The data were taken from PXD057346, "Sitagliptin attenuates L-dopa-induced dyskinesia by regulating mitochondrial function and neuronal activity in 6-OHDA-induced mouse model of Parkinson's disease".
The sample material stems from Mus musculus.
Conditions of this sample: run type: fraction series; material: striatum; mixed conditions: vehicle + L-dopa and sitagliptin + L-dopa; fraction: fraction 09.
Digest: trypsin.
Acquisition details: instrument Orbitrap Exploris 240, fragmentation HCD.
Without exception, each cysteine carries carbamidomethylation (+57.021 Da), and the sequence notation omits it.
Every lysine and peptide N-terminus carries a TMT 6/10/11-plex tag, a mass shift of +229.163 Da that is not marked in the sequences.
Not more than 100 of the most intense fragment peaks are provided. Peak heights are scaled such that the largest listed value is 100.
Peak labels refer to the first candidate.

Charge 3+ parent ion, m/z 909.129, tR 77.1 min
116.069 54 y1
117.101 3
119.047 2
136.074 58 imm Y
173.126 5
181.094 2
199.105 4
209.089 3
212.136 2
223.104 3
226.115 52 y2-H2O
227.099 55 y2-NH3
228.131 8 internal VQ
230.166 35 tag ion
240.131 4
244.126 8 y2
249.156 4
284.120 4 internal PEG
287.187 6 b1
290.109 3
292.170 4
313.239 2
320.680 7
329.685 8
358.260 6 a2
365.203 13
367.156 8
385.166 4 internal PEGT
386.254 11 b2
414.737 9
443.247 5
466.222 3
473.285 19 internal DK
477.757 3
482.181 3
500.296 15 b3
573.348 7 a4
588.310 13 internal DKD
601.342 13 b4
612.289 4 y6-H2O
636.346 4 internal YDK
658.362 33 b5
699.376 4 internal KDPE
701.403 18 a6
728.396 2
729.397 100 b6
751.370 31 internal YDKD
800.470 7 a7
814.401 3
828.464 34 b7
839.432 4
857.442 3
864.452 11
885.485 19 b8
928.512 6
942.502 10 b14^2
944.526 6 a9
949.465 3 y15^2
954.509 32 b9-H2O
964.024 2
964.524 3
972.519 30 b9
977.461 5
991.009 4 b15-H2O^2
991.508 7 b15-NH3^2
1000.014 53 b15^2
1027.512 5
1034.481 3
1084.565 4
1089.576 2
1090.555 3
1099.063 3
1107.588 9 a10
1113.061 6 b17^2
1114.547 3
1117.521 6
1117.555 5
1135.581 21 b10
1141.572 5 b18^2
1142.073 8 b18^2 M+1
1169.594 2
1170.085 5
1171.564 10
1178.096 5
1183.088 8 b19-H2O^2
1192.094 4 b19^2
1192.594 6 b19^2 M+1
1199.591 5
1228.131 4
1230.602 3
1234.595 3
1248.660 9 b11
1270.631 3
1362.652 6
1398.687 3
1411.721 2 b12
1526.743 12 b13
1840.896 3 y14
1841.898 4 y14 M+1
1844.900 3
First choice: GVNTGAVGSYIYDKDPEGTVQP
Confidence: almost certain, 99%
Other contenders: none found
PTMs: only the fixed ones
Chemical formula: C115[13C]8H191N27[15N]2O40
Theoretical neutral mass: 2724.4012 Da
Intensity explained: 79%
Bond coverage: 20 of 21
From protein: Cysteine-rich protein 2 (Crip2, Q9DCT8)
Location: 187-208
Protein's organism: Mus musculus
Precursor neutral mass: 2724.365 Da
Residues the ladder does not order: P16-E17